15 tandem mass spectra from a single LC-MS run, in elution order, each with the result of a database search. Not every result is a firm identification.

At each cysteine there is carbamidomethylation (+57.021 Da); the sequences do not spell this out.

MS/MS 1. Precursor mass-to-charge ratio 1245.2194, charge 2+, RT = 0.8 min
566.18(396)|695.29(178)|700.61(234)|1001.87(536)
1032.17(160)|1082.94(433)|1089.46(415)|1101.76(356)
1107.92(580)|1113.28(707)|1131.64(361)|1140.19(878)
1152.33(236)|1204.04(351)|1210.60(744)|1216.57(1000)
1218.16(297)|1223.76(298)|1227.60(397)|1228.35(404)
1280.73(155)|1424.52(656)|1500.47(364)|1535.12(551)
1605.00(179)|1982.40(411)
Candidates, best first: unassigned
Precursor neutral mass: 2488.424 Da

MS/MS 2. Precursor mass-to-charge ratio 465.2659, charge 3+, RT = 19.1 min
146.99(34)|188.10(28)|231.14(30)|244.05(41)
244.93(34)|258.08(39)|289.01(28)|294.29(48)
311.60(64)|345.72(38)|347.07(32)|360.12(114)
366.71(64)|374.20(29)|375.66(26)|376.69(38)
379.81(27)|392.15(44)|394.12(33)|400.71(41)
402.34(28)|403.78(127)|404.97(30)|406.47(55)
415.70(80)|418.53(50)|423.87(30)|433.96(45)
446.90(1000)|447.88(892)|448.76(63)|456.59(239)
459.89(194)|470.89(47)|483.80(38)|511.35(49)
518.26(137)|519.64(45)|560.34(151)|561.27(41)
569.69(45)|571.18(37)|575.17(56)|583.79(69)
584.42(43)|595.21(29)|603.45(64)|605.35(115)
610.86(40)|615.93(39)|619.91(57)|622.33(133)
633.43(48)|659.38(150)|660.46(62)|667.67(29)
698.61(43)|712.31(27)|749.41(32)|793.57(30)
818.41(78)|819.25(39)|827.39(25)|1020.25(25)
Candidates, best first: unidentified
Precursor neutral mass: 1392.776 Da

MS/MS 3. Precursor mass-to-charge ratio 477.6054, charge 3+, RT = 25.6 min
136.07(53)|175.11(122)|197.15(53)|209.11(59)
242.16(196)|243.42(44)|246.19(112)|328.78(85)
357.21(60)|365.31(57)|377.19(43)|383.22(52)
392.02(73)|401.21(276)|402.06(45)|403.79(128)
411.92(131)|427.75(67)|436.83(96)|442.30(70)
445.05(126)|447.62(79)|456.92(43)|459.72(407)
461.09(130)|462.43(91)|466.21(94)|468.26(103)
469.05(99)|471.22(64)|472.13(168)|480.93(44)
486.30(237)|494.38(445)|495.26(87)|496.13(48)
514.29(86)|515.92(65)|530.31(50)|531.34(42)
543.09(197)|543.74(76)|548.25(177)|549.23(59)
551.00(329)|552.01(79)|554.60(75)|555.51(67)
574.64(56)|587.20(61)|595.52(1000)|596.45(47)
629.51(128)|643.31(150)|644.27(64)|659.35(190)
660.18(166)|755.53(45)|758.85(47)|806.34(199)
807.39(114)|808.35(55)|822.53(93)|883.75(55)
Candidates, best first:
  IKAELAEKFPER - 0.95
Monoisotopic mass: 1429.7929 Da
Bond coverage: 5 of 11
Precursor neutral mass: 1429.794 Da
Matched peaks: [(175.11, "y1"), (242.16, "b2"), (383.22, "y3-H2O"), (401.21, "y3"), (402.06, "y3 isotope"), (486.30, "y8-H2O^2+"), (515.92, "b9^2+"), (530.31, "y4-H2O"), (548.25, "y4"), (549.23, "y4 isotope"), (551.00, "y9-H2O^2+"), (595.52, "y10^2+"), (659.35, "y11^2+ or y5-NH3"), (755.53, "b7")]

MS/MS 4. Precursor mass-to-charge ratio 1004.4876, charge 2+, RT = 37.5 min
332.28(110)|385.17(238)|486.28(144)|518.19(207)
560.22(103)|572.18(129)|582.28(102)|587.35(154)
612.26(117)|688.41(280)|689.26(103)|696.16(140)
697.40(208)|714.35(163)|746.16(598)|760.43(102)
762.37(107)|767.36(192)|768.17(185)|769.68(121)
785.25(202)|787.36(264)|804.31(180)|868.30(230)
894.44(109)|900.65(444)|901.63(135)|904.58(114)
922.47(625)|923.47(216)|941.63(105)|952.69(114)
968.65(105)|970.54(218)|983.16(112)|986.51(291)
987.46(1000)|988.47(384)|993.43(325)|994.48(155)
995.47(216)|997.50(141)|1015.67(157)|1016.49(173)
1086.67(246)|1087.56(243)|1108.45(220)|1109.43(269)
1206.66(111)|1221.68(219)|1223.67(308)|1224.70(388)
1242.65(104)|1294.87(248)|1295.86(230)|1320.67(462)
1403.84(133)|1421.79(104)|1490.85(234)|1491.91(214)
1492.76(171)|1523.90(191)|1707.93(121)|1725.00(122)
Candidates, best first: none found
Precursor neutral mass: 2006.961 Da

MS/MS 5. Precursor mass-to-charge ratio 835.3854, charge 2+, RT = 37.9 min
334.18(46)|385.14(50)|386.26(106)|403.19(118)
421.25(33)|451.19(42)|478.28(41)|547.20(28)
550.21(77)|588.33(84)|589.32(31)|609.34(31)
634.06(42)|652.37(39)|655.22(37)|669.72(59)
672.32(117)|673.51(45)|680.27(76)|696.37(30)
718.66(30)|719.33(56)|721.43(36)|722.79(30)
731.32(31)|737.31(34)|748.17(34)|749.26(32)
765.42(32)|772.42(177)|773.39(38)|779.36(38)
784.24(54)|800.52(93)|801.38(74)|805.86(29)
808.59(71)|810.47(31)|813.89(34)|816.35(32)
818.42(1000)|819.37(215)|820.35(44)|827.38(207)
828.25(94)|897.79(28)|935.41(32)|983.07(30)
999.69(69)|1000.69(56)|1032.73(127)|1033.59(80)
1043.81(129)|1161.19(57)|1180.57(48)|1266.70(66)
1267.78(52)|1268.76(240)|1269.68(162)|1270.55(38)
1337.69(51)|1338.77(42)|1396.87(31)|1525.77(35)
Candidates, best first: no peptide assigned
Precursor neutral mass: 1668.756 Da

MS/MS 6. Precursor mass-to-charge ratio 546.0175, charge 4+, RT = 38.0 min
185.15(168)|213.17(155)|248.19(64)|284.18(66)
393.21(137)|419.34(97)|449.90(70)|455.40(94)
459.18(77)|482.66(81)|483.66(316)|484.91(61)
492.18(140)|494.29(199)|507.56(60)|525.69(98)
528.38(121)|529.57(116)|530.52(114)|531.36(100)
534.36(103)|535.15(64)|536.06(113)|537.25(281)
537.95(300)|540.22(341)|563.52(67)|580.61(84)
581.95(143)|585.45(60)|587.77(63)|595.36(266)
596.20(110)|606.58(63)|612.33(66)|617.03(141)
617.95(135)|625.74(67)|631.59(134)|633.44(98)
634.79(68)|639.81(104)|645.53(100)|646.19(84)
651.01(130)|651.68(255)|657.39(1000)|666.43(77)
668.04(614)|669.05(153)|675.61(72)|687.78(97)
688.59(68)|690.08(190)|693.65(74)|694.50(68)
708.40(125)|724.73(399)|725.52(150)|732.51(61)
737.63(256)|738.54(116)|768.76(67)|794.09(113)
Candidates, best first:
  IVDDICHPTHDAVLTTMSR - 0.85
  something unlisted - 0.15
Monoisotopic mass: 2180.0354 Da
Bond coverage: 6 of 18
Precursor neutral mass: 2180.041 Da
Matched peaks: [(185.15, "a2"), (213.17, "b2"), (393.21, "y3"), (494.29, "y4"), (595.36, "y5"), (596.20, "y5 isotope"), (657.39, "y17^3+"), (687.78, "b12^2+"), (708.40, "y6"), (737.63, "b13^2+"), (794.09, "b14^2+")]

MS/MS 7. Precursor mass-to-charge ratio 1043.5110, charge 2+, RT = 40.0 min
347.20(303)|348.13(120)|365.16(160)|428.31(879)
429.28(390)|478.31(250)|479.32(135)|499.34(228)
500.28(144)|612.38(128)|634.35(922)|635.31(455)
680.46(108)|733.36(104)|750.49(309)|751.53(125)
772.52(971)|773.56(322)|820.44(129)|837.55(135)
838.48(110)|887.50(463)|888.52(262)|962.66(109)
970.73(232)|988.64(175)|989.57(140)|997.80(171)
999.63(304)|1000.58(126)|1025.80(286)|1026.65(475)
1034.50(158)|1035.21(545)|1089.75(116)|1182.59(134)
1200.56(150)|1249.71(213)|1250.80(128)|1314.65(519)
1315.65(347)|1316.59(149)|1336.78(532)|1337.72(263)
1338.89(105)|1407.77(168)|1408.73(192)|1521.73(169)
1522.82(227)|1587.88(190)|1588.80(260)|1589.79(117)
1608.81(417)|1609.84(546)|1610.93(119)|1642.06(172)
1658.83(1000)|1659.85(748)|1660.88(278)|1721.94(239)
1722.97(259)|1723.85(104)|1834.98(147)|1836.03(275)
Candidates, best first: no reliable match
Precursor neutral mass: 2085.007 Da

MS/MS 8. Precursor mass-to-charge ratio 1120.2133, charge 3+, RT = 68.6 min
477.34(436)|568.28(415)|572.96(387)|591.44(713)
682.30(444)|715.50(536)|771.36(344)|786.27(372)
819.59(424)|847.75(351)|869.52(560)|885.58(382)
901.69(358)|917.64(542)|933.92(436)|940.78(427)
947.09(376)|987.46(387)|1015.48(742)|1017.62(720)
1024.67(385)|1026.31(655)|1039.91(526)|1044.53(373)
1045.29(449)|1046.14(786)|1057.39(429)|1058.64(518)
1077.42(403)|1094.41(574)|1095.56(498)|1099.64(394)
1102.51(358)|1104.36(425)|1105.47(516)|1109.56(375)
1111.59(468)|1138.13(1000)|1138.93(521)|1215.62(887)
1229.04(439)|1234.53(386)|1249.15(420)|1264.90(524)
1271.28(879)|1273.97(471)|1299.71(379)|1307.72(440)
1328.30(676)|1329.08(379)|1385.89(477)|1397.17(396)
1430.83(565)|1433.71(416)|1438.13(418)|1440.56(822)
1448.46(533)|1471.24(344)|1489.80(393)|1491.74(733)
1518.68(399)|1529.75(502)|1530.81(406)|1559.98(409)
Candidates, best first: no peptide assigned
Precursor neutral mass: 3357.618 Da

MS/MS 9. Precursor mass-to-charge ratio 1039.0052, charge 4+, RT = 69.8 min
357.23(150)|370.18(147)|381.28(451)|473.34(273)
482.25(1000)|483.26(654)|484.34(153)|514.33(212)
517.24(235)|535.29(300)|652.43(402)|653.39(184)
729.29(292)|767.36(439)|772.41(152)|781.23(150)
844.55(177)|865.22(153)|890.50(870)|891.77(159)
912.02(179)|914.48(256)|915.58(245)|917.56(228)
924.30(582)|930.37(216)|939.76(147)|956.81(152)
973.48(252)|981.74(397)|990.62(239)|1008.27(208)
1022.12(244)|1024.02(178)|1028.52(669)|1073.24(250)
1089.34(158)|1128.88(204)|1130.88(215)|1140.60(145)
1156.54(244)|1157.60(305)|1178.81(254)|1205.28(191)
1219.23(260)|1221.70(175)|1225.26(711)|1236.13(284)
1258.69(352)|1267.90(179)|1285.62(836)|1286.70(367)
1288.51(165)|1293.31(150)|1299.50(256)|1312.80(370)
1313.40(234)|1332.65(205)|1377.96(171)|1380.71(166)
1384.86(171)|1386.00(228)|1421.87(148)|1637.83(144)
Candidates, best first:
  KTWGYTQDQLPTTHPIAADMVDLDAVEQNFDGITYAK - 0.90
Monoisotopic mass: 4151.9786 Da
Bond coverage: 12 of 36
Precursor neutral mass: 4151.992 Da
Matched peaks: [(381.28, "y3"), (473.34, "b4"), (482.25, "y4"), (652.43, "y6"), (653.39, "y6 isotope"), (767.36, "y7"), (914.48, "y8"), (1028.52, "y9"), (1128.88, "b20^2+"), (1156.54, "y10"), (1221.70, "b10"), (1258.69, "b34^3+"), (1285.62, "y11"), (1286.70, "y11 isotope"), (1312.80, "b35^3+")]

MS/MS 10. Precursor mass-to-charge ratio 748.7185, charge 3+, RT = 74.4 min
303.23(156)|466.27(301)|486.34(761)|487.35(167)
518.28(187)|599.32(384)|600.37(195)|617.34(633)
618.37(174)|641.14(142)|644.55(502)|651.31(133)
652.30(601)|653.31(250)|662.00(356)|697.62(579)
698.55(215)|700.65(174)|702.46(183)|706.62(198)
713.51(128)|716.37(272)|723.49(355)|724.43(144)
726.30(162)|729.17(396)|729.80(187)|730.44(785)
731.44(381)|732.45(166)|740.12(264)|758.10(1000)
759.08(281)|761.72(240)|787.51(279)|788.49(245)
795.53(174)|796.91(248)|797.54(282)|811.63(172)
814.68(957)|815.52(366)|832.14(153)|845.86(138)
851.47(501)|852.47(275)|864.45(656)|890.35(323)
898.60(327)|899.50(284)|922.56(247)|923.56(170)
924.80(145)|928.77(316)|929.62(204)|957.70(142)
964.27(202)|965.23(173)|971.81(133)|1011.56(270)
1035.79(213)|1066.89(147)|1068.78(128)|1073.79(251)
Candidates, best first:
  DRAELPAIDDLIAGAAWYQR - 0.85
  something unlisted - 0.15
Monoisotopic mass: 2243.1335 Da
Bond coverage: 7 of 19
Precursor neutral mass: 2243.134 Da
Matched peaks: [(303.23, "y2"), (466.27, "y3"), (652.30, "y4"), (653.31, "y4 isotope"), (662.00, "b12^2+"), (697.62, "b13^2+"), (723.49, "y5"), (724.43, "y5 isotope"), (726.30, "b14^2+"), (761.72, "b15^2+"), (796.91, "b16^2+"), (851.47, "y7"), (852.47, "y7 isotope"), (890.35, "b17^2+"), (922.56, "y8"), (923.56, "y8 isotope"), (971.81, "b18^2+"), (1035.79, "b19^2+ or y9")]

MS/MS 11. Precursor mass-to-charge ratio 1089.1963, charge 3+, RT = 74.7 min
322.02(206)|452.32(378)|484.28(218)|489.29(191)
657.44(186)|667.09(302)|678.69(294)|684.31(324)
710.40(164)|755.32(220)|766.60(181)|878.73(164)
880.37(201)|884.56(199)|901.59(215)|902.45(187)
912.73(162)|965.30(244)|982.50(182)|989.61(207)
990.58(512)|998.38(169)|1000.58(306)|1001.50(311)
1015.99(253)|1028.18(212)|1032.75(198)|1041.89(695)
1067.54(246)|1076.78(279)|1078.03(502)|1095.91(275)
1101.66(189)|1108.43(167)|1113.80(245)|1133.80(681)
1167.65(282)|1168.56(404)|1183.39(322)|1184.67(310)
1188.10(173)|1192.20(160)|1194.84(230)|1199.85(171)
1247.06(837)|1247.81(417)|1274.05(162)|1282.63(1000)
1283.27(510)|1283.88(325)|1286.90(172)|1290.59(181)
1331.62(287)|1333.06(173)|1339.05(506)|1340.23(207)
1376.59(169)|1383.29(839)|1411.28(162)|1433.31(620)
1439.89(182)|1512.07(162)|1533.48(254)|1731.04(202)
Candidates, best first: no confident match
Precursor neutral mass: 3264.567 Da

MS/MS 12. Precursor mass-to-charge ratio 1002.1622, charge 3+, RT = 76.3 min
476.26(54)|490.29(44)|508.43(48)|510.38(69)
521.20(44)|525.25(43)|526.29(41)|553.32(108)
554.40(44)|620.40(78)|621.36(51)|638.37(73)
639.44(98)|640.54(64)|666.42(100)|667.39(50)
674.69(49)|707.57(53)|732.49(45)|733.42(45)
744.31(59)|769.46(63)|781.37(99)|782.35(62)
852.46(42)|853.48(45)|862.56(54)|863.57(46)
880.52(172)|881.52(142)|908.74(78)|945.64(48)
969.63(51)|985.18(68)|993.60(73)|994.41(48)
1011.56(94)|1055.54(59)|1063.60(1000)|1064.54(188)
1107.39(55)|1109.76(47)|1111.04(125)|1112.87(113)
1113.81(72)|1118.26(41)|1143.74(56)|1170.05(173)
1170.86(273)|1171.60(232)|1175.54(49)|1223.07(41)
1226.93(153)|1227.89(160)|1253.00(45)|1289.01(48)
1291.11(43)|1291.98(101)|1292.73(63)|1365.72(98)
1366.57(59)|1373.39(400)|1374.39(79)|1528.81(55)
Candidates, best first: unidentified
Precursor neutral mass: 3003.465 Da

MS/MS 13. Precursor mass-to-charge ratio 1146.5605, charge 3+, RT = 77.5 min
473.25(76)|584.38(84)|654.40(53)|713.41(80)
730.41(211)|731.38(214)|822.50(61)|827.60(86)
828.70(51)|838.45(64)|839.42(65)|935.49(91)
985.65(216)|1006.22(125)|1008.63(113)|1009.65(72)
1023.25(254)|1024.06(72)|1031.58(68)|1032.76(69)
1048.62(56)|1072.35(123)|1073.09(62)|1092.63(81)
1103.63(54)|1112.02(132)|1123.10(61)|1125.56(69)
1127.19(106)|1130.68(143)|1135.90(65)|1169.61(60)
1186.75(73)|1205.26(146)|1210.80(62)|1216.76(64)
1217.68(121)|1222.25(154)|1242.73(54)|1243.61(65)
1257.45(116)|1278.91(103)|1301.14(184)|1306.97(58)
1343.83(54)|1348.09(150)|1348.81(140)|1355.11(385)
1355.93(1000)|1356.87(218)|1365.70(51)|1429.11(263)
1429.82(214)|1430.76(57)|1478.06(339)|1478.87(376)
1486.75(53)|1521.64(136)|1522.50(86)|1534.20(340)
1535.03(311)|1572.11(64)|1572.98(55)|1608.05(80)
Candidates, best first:
  DEQPIFPGFANPDPTYHGIVYAGLGEMAFGVK - 0.60
  something unlisted - 0.40
Precursor neutral mass: 3436.660 Da
Matched peaks: [(713.41, "b6-NH3"), (730.41, "b6"), (827.60, "b7"), (828.70, "b7 isotope"), (838.45, "y8"), (1008.63, "y10"), (1009.65, "y10 isotope"), (1031.58, "b9"), (1112.02, "y21^2+"), (1216.76, "b11"), (1242.73, "y12"), (1355.11, "y26^2+")]

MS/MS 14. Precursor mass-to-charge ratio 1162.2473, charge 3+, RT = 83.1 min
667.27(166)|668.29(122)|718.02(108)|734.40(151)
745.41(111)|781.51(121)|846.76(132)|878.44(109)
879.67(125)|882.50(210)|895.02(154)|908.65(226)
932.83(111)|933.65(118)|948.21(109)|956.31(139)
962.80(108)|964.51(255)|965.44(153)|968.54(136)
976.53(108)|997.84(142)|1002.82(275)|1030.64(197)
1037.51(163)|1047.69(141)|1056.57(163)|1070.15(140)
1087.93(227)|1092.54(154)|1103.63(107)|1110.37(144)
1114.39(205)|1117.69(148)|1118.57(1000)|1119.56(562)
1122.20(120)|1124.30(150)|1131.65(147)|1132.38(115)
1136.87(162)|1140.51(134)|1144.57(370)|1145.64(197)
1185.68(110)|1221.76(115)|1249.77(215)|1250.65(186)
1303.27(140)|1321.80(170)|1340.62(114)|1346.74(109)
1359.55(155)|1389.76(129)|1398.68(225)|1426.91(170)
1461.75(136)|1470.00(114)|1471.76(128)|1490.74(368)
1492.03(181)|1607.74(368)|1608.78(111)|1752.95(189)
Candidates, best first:
  LMLAHTAEAQGVVAAETIAGAETMPINYDMIPR - 0.60
  something unlisted - 0.40
Precursor neutral mass: 3483.720 Da
Matched peaks: [(667.27, "b6"), (908.65, "y7"), (1118.57, "y9"), (1119.56, "y9 isotope"), (1132.38, "y21^2+"), (1249.77, "y10"), (1250.65, "y10 isotope"), (1321.80, "b13"), (1461.75, "y12-H2O"), (1607.74, "y14"), (1608.78, "y14 isotope")]

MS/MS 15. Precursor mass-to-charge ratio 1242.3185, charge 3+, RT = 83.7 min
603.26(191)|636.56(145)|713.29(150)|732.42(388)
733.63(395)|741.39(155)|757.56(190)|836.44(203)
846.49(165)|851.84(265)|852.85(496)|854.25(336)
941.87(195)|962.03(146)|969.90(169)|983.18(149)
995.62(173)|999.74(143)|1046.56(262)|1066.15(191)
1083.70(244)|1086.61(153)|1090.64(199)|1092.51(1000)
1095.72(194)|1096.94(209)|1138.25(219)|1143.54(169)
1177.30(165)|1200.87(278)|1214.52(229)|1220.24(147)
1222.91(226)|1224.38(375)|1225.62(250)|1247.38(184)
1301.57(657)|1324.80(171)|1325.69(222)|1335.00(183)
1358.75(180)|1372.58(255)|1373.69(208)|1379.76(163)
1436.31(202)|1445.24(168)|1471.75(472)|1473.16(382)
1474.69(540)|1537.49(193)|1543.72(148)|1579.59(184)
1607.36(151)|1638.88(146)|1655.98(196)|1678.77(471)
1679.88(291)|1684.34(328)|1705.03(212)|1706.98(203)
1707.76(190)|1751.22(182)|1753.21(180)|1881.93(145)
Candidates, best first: not identified
Precursor neutral mass: 3723.934 Da

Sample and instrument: The sample is from Cutibacterium granulosum DSM 20700. Digestion was done with trypsin. Which instrument and fragmentation? Orbitrap Fusion Lumos and CID. MS2 resolution: low (0.5 m/z tolerance).